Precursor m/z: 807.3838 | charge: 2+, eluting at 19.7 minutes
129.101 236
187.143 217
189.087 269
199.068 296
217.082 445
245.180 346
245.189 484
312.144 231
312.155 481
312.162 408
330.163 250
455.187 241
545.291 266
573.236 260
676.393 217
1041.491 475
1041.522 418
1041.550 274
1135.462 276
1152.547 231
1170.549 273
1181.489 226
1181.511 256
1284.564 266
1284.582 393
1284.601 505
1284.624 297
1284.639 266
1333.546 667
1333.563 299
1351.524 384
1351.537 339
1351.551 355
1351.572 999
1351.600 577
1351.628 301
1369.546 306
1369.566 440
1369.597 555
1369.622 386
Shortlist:
1. DTLNEDSYKDSTLI	confident, 99%
PTMs: none; Elemental formula: C68H108N16O29; Calculated monoisotopic mass: 1612.7468 Da; Precursor error: +3.9 ppm; Intensity explained: 38%; Backbone bonds with an ion: 7 of 13
Fragment assignments:
- a2+, 189.087
- b2-H2O+, 199.068
- b2+, 217.082
- y2+, 245.189
- b3-H2O+, 312.155
- b3+, 330.163
- y6+, 676.393
- y9+, 1041.522
- y10-H2O+, 1152.547
- y10+, 1170.549
- b10+, 1181.489
- y11+, 1284.601
- b12-H2O+, 1351.572
- b12+, 1369.566

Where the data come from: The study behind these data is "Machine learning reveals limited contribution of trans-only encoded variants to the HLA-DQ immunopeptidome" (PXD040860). Source species: Homo sapiens. Experimental condition: run type: fraction series; strain: IHW09004; material: HLA-homozygous B lymphoblastoid cells; medium: RPMI with 15% fetal bovine serum and sodium pyruvate; extract: HLA-DQ-bound peptides (SPVL3 antibody affinity eluate); fraction: RP-HPLC fraction 20. Sample preparation did not include digestion with a protease. Spectrometer: TripleTOF 5600.